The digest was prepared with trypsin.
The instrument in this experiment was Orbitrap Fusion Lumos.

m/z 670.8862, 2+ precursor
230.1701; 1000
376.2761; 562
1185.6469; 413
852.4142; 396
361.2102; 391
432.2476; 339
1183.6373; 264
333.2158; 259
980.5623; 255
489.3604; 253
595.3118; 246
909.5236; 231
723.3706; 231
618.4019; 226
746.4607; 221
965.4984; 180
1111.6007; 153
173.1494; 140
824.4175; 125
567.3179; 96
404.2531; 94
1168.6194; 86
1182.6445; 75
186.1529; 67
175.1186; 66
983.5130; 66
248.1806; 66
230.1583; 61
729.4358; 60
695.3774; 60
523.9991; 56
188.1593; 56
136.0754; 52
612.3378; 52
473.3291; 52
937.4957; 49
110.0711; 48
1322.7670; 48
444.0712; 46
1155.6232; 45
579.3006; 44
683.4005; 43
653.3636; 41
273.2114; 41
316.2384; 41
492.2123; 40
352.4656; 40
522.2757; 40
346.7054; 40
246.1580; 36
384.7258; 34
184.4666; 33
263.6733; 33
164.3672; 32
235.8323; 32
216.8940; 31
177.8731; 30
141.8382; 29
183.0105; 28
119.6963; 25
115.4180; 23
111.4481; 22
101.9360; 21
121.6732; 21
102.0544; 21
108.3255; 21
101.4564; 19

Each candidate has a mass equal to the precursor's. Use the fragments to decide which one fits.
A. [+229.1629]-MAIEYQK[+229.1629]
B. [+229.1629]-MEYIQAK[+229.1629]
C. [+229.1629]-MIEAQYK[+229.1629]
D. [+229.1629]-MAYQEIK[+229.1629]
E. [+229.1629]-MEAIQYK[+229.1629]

The answer is D.

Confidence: 0.99
Explained peaks: 102.0544 is E immonium | 136.0754 is Y immonium | 230.1701 is tag ion | 333.2158 is a1 | 361.2102 is b1 | 376.2761 is y1 | 404.2531 is a2 | 432.2476 is b2 | 489.3604 is y2 | 492.2123 is internal AYQE | 567.3179 is a3 | 595.3118 is b3 | 618.4019 is y3 | 695.3774 is a4 | 723.3706 is b4 | 729.4358 is y4-NH3 | 746.4607 is y4 | 824.4175 is a5 | 852.4142 is b5 | 909.5236 is y5 | 937.4957 is a6 | 965.4984 is b6 | 980.5623 is y6